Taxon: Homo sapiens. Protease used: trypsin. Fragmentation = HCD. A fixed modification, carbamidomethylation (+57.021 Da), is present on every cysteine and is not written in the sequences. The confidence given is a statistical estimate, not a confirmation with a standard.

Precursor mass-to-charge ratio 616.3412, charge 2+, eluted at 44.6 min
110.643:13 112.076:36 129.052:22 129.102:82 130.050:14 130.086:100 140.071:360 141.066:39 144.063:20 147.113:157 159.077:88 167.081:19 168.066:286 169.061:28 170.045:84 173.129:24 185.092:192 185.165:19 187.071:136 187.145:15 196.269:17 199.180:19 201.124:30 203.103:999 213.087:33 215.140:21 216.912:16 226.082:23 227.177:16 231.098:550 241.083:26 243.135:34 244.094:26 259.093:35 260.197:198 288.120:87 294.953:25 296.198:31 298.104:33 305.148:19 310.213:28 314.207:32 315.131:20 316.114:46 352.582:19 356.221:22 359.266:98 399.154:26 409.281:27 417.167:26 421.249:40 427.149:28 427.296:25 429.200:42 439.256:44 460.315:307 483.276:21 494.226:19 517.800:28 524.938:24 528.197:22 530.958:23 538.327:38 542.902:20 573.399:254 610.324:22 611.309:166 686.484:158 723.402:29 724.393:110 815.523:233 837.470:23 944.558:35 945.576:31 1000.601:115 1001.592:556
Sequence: TEGQ[Deamidated]ELITVIK - almost certain, 99%
Modifications: deamidation on Q4 | Elemental formula: C54H94N12O20 | Matched intensity: 69% | Protein match: Interferon gamma receptor 1 (IFNGR1, P15260)
Peak identities: y1 = 147.11, y2 = 260.20, y3 = 359.27, y4 = 460.32, y5 = 573.40, y6 = 686.48, y7 = 815.52, y8 = 944.56, y9 = 1001.59, b2 = 231.10, b3 = 288.12, b4 = 417.17, y1-H2O = 129.10, y1-NH3 = 130.09, b2-H2O = 213.09, b4-H2O = 399.15, b5-H2O = 528.20, a2 = 203.10, internal EG-CO = 159.08, internal EG-H2O = 169.06, internal TV-CO = 173.13, internal EG = 187.07, internal IT-CO = 187.15, internal LI-CO = 199.18, internal TV = 201.12, internal IT = 215.14, internal LI = 227.18, internal Q[Deamidated]E-H2O = 241.08, internal EL = 243.14, internal Q[Deamidated]E = 259.09, internal ITV-H2O = 296.20, internal EGQ[Deamidated]-H2O = 298.10, internal ITV = 314.21, internal EGQ[Deamidated] = 316.11, internal ELI = 356.22, internal LITV = 427.30, internal GQ[Deamidated]EL = 429.20